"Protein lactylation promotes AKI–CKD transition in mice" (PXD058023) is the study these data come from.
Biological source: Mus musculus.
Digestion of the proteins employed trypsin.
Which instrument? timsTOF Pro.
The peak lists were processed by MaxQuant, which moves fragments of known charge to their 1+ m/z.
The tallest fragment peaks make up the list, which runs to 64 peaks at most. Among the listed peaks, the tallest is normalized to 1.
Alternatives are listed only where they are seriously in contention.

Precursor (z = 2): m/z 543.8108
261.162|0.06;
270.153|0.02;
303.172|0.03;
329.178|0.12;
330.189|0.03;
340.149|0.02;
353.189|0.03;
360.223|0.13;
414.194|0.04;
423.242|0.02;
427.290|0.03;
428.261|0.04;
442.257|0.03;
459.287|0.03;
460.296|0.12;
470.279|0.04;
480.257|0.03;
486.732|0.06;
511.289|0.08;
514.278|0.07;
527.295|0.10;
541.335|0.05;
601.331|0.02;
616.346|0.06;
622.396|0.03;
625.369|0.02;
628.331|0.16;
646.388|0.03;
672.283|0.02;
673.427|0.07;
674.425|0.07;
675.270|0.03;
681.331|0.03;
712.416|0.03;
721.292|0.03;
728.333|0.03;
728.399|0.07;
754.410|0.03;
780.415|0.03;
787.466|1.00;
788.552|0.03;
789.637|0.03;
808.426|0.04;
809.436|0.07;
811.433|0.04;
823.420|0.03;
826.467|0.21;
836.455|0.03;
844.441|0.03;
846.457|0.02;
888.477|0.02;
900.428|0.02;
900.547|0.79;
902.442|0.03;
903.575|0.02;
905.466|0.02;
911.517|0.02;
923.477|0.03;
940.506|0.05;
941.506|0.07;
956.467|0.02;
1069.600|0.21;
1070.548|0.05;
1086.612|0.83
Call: GEINK(hib)VVNK (highly likely, 90%)
Mods: hydroxyisobutyrylation on K5
Mass error: -0.9 ppm
Matched intensity: 64%
Backbone bonds with an ion: 7 of 8
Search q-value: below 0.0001
Neutral mass: 1085.607 Da
Ions assigned: 360.22 -> y3, 459.29 -> y4, 673.43 -> y5, 787.47 -> y6, 900.55 -> y7, 414.19 -> b4, 628.33 -> b5, 826.47 -> b7, 940.51 -> b8, 442.26 -> y4-NH3, 809.44 -> b7-NH3, 923.48 -> b8-NH3, 1086.61 -> prec, 329.18 -> internal NK(hib), 541.34 -> internal INK(hib)V